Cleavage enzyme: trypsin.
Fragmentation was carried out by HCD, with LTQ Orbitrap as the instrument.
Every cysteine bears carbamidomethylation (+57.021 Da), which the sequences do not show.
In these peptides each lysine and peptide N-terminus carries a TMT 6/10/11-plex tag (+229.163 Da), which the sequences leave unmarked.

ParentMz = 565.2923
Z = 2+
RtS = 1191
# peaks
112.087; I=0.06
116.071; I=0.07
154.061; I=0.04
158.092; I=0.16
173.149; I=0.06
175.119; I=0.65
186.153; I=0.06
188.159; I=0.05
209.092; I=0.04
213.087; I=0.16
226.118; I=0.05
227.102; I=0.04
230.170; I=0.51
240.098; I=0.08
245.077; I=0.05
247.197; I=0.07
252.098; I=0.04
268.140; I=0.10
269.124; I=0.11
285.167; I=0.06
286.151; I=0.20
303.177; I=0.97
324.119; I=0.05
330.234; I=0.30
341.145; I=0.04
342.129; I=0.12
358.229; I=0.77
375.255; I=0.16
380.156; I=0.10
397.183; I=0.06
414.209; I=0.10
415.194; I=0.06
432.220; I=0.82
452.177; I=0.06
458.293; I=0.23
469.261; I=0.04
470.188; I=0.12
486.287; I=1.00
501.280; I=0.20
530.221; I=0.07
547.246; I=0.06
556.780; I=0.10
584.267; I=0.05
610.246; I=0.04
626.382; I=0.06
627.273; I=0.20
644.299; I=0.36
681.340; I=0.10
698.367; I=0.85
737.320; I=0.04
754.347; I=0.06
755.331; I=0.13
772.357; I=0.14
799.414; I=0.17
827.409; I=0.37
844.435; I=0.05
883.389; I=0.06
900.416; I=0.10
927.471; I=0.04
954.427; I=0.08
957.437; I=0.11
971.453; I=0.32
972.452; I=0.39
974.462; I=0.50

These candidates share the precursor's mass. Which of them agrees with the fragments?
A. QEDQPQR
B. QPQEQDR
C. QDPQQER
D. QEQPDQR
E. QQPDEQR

Option E, QQPDEQR.

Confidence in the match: 99%
Peak identities: immonium R-NH3 (112.087); y1-NH3 (158.092); y1 (175.119); int. PD (213.087); int. QP (226.118); whole tag (230.170); int. DE (245.077); y2-H2O (285.167); y2-NH3 (286.151); y2 (303.177); int. PDE-H2O (324.119); a1 (330.234); int. QPD (341.145); int. PDE (342.129); b1 (358.229); y3-H2O (414.209); y3-NH3 (415.194); y3 (432.220); a2 (458.293); b2-NH3 (469.261); int. QPDE (470.188); b2 (486.287); y4-NH3 (530.221); y4 (547.246); precursor-NH3²⁺ (556.780); y5-NH3 (627.273); y5 (644.299); b4-NH3 (681.340); b4 (698.367); y6-H2O (754.347); y6-NH3 (755.331); y6 (772.357); a5 (799.414); b5 (827.409)